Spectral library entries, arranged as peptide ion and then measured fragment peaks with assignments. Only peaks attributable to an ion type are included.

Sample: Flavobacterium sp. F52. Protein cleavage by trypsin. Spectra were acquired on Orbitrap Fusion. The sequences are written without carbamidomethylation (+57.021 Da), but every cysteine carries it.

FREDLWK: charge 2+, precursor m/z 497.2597
<pre>
548.245 (100.0) "b(4)"
661.326 (78.4) "b(5)"
847.404 (38.9) "b(6)"
819.411 (33.6) "a(6)"
633.332 (10.7) "a(5)"
333.193 (9.6) "y(2)"
446.275 (8.7) "y(3)"
488.753 (6.4) "parent-NH3^2"
287.154 (3.7) "b(2)-NH3"
488.258 (3.5) "parent-H2O^2"
644.302 (3.1) "b(5)-NH3"
690.345 (2.9) "y(5)"
304.172 (2.9) "b(2)"
315.180 (2.8) "y(2)-H2O"
405.226 (2.6) "a(3)"
433.222 (2.4) "b(3)"
531.212 (2.2) "b(4)-NH3"
829.414 (2.1) "b(6)-H2O"
830.385 (2.0) "b(6)-NH3"
530.232 (1.7) "b(4)-H2O"
561.296 (1.6) "y(4)"
316.163 (1.5) "y(2)-NH3"
</pre>
Certainty: 0.99

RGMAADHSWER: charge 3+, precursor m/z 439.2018
<pre>
602.270 (100.0) "b(6)"
577.272 (74.0) "y(4)"
490.240 (28.2) "y(3)"
433.199 (24.7) "parent-H2O^3"
416.209 (22.2) "b(4)"
714.326 (15.0) "y(5)"
357.670 (14.2) "y(5)^2"
487.243 (13.4) "b(5)"
585.241 (12.0) "b(6)-NH3"
829.357 (9.6) "y(6)"
370.168 (8.9) "b(7)^2"
388.215 (7.0) "a(4)"
459.249 (6.1) "a(5)"
361.162 (4.5) "b(7)-H2O^2"
304.161 (4.5) "y(2)"
413.683 (4.3) "b(8)^2"
415.180 (4.1) "y(6)^2"
559.256 (3.6) "y(4)-H2O"
</pre>
Certainty: 0.99

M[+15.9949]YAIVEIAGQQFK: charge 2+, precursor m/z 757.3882
<pre>
382.142 (100.0) "b(3)"
1019.550 (80.1) "y(9)"
678.354 (61.4) "y(6)"
495.225 (53.3) "b(4)"
311.107 (50.9) "b(2)"
920.479 (46.8) "y(8)"
1132.633 (33.5) "y(10)"
791.436 (31.0) "y(7)"
725.888 (25.7) "parent-CH4SO^2 iso1"
607.317 (23.3) "y(5)"
1203.663 (20.3) "y(11)"
594.290 (16.7) "b(5)"
725.385 (16.7) "parent-CH4SO^2"
748.868 (16.4) "parent-NH3^2"
723.336 (16.4) "b(6)"
283.113 (15.1) "a(2)"
467.229 (14.0) "a(4)"
422.236 (9.9) "y(3)"
294.183 (8.8) "y(2)"
836.415 (8.6) "b(7)"
907.456 (7.5) "b(8)"
1002.517 (7.5) "y(9)-NH3"
405.210 (5.4) "y(3)-NH3"
533.268 (5.0) "y(4)-NH3"
</pre>
Certainty: 0.99